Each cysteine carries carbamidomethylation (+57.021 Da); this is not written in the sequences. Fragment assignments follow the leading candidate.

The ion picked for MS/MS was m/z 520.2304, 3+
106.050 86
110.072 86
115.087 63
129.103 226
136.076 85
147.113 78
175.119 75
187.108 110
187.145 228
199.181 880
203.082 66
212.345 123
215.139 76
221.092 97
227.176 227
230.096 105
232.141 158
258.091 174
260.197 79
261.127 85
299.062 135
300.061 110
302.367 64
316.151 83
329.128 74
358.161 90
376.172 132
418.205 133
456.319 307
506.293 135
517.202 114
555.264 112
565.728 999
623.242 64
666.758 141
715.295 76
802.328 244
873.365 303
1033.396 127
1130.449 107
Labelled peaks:
565.728,y10^2
199.181,a2
873.365,y8
802.328,y7
227.176,b2
258.091,internal-PC
232.141,y2
666.758,y12^2
418.205,y4
1033.396,y9
517.202,y9^2
555.264,y5
1130.449,y10
230.096,internal-PC-28
110.072,immonium H
316.151,internal-ISD
715.295,y6
175.119,y1
329.128,internal-PCA
623.242,y11^2
Rank 1: IISDPCASCHGQ(+0.98)GR
How sure: 0.98
Monoisotopic mass: 1557.6664 Da
Precursor mass error: +1.9 ppm
Matched intensity: 64%
Backbone bonds with an ion: 11 of 13
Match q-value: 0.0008

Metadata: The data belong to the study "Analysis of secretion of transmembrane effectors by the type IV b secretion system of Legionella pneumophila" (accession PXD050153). The sample under study is from Legionella pneumophila. The proteins were cleaved with trypsin. The measurements used Q Exactive as the mass spectrometer and HCD for fragmentation.